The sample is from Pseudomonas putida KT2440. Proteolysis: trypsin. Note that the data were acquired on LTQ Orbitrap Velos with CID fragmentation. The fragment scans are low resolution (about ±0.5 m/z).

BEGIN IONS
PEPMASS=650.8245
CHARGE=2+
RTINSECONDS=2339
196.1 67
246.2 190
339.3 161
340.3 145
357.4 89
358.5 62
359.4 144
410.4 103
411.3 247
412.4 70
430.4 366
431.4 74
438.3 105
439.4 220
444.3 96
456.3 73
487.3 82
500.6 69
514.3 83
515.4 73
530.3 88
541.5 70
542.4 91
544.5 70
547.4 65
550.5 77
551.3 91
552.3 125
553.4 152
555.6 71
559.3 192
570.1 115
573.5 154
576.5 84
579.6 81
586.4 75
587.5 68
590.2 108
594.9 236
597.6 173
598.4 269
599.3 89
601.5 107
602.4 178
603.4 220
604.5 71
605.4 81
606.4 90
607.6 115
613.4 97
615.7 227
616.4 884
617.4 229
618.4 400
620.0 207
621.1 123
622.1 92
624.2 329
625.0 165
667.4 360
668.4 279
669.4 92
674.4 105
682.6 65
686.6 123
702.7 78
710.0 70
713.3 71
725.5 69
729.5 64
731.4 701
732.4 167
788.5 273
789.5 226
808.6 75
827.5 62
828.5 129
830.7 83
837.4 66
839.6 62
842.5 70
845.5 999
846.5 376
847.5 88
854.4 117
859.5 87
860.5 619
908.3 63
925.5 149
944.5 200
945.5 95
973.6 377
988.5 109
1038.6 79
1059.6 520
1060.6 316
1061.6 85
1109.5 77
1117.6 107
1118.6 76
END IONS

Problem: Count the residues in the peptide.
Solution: Residue count: 12.

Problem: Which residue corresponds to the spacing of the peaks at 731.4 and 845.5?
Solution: The gap amounts to 114.1; the matching residue is asparagine (N) at residue mass 114.0.

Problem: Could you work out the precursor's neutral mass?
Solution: 1299.634 Da, the result of (m/z minus 1.00728) times 2.

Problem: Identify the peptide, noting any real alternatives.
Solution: QLDVNDGEALAR (prob. 99%)

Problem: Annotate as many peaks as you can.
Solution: 246.2 -> y2, 339.3 -> b3-H2O, 359.4 -> y3, 430.4 -> y4, 431.4 -> y4 13C, 438.3 -> b4-H2O, 456.3 -> b4, 530.3 -> y10^2, 542.4 -> a5 or y5-NH3, 552.3 -> b5-H2O, 553.4 -> b5-NH3, 559.3 -> y5, 598.4 -> y6-H2O, 616.4 -> y6, 617.4 -> y6 13C, 667.4 -> b6-H2O, 713.3 -> y7-H2O, 725.5 -> b7-NH3, 731.4 -> y7, 732.4 -> y7 13C, 827.5 -> y8-H2O, 828.5 -> y8-NH3, 845.5 -> y8, 846.5 -> y8 13C, 854.4 -> b8-NH3, 944.5 -> y9, 945.5 -> y9 13C, 1038.6 -> b10-NH3, 1059.6 -> y10, 1060.6 -> y10 13C, 1109.5 -> b11-NH3

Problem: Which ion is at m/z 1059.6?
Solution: It is y10 at m/z 1059.6: the last 10 residues (DVNDGEALAR), charge 1+.

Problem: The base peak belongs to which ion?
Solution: m/z 845.5 is identified as y8, representing the last 8 residues (NDGEALAR), charge 1+.

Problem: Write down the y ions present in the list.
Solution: y2, y3, y4, y5, y6, y7, y8, y9 and y10.